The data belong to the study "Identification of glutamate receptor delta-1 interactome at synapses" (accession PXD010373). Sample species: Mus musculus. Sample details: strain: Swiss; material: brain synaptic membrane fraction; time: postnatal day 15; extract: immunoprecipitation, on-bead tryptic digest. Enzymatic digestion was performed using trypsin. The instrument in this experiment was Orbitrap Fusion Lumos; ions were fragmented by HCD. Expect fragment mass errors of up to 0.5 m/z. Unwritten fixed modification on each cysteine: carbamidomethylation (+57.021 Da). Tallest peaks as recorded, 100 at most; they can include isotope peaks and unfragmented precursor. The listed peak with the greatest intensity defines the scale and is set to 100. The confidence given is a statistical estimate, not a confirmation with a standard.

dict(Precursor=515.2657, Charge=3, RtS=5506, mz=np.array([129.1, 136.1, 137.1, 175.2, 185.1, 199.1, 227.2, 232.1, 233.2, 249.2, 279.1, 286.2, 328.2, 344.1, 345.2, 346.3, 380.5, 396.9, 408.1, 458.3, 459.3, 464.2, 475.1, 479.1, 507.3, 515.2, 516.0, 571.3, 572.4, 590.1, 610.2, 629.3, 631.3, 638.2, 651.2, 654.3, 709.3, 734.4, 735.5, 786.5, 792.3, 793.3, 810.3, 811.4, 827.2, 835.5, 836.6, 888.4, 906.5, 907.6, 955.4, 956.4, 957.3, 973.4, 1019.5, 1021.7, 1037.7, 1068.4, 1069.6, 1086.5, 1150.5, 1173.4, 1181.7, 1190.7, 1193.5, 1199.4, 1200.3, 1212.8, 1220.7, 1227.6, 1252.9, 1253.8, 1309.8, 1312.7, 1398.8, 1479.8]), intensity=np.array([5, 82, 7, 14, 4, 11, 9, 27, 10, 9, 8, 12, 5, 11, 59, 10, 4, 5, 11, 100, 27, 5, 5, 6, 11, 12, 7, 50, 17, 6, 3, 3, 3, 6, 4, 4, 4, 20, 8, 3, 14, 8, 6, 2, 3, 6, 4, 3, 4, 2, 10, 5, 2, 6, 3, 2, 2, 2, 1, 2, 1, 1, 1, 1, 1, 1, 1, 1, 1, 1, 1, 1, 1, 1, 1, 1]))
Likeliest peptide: YDEVMATYILLGR (confidence 99%)
Chemical formula: C70H110N16O21S; Monoisotopic mass: 1542.7752 Da; Explained intensity: 78%; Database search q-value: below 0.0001; Protein: Serine/threonine-protein kinase MARK1 (Mark1, Q8VHJ5); Neutral mass: 1542.775 Da; Order not shown by the fragments: Y1-D2
What each peak is: 175.2 -> y1, 232.1 -> y2, 345.2 -> y3, 458.3 -> y4, 571.3 -> y5, 286.2 -> y5^2, 734.4 -> y6, 835.5 -> y7, 906.5 -> y8, 279.1 -> b2, 408.1 -> b3, 507.3 -> b4, 638.2 -> b5, 709.3 -> b6, 810.3 -> b7, 973.4 -> b8, 1086.5 -> b9, 328.2 -> y3-NH3, 1019.5 -> y9-H2O, 792.3 -> b7-H2O, 396.9 -> b7-H2O^2, 955.4 -> b8-H2O, 479.1 -> a4, 136.1 -> immonium Y, 459.3 -> y4 M+1, 572.4 -> y5 M+1, 735.5 -> y6 M+1, 793.3 -> b7-H2O M+1, 811.4 -> b7 M+1, 836.6 -> y7 M+1, 907.6 -> y8 M+1, 956.4 -> b8-H2O M+1